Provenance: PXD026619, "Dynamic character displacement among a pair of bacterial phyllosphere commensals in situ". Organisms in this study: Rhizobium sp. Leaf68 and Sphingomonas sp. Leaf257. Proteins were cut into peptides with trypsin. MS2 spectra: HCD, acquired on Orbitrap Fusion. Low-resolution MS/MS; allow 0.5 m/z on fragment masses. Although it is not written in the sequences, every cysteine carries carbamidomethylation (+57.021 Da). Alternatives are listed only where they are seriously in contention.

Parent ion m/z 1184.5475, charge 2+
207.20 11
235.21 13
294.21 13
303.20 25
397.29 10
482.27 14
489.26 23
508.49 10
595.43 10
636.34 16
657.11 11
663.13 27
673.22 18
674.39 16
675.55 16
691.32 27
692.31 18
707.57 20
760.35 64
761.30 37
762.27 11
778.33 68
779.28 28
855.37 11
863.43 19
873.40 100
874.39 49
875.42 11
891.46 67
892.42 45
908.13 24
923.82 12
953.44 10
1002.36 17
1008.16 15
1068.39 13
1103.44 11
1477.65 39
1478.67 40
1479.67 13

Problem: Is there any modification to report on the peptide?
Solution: Modifications to report: none.

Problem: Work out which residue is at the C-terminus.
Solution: R (arginine).

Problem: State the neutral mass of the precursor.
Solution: Using (m/z − 1.00728) × 2, the mass is 2367.080 Da.

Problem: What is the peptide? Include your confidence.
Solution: AYMTSHSIPDGSIATEAFGEQR
Estimated confidence: 0.99

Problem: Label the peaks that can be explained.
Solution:
- a2, 207.20
- b2, 235.21
- y2, 303.20
- y4, 489.26
- y5, 636.34
- b6-H2O, 673.22
- b6, 691.32
- b7-H2O, 760.35
- b7-H2O isotope, 761.30
- b7, 778.33
- b7 isotope, 779.28
- a8, 863.43
- b8-H2O, 873.40
- b8-H2O isotope, 874.39
- b8, 891.46
- b8 isotope, 892.42
- y17^2+, 908.13
- b10, 1103.44
- y14, 1477.65
- y14 isotope, 1478.67

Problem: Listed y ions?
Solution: y2, y4, y5, y14 and y17.